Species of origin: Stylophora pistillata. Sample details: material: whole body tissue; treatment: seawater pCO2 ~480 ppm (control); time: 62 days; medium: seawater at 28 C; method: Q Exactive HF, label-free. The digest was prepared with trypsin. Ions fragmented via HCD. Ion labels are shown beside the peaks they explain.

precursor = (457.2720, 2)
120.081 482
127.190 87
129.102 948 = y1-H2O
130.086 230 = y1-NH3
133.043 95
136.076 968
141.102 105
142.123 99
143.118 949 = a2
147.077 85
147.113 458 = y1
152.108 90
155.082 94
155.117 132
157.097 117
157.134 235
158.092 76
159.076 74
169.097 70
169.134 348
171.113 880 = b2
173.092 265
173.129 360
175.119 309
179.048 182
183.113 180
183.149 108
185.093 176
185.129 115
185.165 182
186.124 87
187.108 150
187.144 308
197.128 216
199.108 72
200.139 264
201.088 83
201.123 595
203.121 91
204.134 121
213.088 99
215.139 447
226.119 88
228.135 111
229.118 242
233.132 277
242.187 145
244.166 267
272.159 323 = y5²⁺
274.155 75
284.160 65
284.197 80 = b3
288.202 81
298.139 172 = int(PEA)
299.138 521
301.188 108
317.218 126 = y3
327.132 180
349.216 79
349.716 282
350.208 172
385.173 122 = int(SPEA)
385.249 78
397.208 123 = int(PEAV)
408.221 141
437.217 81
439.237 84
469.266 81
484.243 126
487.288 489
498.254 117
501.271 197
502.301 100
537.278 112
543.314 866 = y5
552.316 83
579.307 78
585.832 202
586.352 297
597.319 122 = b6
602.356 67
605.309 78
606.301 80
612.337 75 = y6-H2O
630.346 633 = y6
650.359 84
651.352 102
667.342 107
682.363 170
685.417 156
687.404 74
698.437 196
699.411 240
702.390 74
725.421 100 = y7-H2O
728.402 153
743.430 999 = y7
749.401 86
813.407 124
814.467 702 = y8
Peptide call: VALSPEAVK
Reliability: very high, 99%
Competing matches: none in contention
Molecular formula: C41H72N10O13
Theoretical neutral mass: 912.5280 Da
Mass error: +1.5 ppm
Matched intensity: 36%
Backbone bonds with an ion: 6 of 8
Order taken from the database: P5-E6, A7-V8